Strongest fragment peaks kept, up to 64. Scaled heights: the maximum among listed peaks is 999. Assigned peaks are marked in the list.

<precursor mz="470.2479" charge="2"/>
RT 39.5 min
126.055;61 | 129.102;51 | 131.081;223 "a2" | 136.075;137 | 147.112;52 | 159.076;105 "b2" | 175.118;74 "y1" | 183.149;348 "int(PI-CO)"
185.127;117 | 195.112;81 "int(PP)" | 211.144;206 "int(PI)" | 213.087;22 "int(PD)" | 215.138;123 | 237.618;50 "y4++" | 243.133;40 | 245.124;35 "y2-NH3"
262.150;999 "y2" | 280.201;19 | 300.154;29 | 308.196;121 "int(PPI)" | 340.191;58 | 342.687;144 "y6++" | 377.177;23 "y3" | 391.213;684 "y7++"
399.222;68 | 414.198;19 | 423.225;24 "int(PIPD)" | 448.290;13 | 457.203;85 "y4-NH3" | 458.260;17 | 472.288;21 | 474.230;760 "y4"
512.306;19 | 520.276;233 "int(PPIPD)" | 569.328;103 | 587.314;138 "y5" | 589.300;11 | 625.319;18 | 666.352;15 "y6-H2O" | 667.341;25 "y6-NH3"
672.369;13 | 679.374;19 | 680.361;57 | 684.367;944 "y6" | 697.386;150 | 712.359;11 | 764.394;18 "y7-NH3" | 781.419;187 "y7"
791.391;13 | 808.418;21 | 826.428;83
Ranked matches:
#1 SAPPIPDSR [99%]
Modifications: none
Calculated mass: 938.4821 Da
Error: -1.0 ppm
Cleavages seen: 7 of 8

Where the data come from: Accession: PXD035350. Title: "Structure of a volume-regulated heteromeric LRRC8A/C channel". Organisms in this study: Homo sapiens and Mus musculus. Proteins were cut into peptides with trypsin. Instrument of acquisition: Orbitrap Exploris 480.